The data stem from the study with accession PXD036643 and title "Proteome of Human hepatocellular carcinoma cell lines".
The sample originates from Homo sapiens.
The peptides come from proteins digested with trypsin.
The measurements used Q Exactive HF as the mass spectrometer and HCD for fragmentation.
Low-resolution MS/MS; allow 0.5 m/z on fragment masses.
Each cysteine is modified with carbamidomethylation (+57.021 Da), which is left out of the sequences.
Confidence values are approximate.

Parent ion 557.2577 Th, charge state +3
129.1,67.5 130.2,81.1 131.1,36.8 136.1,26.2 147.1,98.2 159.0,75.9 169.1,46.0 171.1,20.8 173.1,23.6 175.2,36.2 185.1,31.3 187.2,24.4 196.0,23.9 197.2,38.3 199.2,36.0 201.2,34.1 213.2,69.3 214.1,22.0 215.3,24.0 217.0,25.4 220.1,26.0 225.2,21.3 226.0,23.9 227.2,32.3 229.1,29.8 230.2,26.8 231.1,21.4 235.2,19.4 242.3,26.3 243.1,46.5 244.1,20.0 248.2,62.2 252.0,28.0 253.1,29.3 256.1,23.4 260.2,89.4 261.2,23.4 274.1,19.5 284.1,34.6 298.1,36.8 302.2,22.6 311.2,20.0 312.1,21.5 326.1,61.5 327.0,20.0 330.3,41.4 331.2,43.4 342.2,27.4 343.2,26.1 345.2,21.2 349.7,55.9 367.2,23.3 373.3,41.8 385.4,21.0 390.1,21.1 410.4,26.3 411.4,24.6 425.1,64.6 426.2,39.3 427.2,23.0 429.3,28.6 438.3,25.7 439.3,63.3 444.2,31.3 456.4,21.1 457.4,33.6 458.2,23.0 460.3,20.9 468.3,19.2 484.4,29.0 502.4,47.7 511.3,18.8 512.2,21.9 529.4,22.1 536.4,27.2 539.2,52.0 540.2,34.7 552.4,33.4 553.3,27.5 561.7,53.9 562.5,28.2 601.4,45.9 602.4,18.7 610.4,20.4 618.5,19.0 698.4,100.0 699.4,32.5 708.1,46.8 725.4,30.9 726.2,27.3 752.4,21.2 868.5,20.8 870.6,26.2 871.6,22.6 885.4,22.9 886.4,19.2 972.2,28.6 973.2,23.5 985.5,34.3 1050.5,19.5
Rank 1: SCWNHDGDPVELLK 99%
Mods: only the fixed ones; Elemental formula: C72H108N20O24S; Mass error: -3.2 ppm; Bonds covered: 11 of 13; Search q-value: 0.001; Observed mass: 1668.751 Da; Termini: one end was not made by the enzyme
Fragment matches:
- 147.1: y1
- 260.2: y2
- 373.3: y3
- 187.2: y3^2+
- 502.4: y4
- 601.4: y5
- 698.4: y6
- 870.6: y8
- 985.5: y9
- 561.7: y10^2+
- 248.2: b2
- 429.3: b7^2+
- 972.2: b8
- 129.1: y1-H2O
- 220.1: a2
- 484.4: y4-H2O or y9-H2O^2+
- 159.0: Imm-W
- 602.4: y5 iso1
- 699.4: y6 iso1